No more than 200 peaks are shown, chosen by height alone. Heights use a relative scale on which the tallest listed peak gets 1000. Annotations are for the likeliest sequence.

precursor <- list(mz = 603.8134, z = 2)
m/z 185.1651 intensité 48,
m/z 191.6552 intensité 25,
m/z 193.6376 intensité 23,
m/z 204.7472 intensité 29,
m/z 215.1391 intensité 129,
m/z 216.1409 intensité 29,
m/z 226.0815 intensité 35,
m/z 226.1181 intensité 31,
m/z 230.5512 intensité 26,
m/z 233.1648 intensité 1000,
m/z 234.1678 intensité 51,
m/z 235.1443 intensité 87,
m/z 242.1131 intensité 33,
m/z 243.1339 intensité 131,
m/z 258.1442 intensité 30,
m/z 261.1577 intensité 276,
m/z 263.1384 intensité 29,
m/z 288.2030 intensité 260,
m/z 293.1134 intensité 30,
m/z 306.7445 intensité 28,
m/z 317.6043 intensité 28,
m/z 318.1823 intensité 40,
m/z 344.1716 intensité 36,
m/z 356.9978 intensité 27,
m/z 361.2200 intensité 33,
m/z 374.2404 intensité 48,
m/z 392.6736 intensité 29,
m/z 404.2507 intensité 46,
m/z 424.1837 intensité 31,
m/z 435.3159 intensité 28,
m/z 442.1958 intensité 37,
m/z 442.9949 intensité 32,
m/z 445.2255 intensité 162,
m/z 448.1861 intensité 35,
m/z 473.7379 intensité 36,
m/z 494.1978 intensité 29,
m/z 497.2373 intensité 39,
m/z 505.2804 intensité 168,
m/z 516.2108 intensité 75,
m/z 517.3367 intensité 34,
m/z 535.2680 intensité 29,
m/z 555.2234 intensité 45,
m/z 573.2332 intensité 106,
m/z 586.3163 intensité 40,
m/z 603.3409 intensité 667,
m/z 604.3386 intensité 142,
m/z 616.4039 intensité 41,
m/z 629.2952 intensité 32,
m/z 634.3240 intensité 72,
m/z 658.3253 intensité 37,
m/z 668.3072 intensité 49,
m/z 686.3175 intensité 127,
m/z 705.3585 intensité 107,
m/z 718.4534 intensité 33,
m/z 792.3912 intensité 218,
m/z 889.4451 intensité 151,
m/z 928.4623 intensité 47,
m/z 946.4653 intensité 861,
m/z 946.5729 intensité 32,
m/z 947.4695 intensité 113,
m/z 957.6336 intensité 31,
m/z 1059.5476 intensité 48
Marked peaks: 233.1648 = a(2) | 234.1678 = a(2) isotope | 242.1131 = internal-GPS | 261.1577 = b(2) | 318.1823 = b(3) | 374.2404 = y(3) | 445.2255 = y(8)++ | 473.7379 = y(9)++ | 505.2804 = y(4) | 516.2108 = internal-PSAEM | 629.2952 = internal-PSAEMI | 634.3240 = y(5) | 705.3585 = y(6) | 792.3912 = y(7) | 889.4451 = y(8) | 928.4623 = b(9)-H2O | 946.4653 = b(9) | 947.4695 = b(9) isotope | 1059.5476 = y(10)
First choice: FIGPSAEMINK - 0.99
Mods: none
Precursor mass error: +0.7 ppm
Matched intensity: 56%
Backbone bonds with an ion: 9 of 10
Precursor neutral mass: 1205.612 Da

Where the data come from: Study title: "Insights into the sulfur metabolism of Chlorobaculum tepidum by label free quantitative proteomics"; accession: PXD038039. Sample origin: Chlorobaculum tepidum TLS. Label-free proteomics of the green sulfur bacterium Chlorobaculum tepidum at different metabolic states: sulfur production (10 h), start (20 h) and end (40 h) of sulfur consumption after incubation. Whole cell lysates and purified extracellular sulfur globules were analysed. Sample details: material: whole cell lysate; time: 20 hours post incubation. Protease: trypsin. The technique used to fragment the peptides was HCD.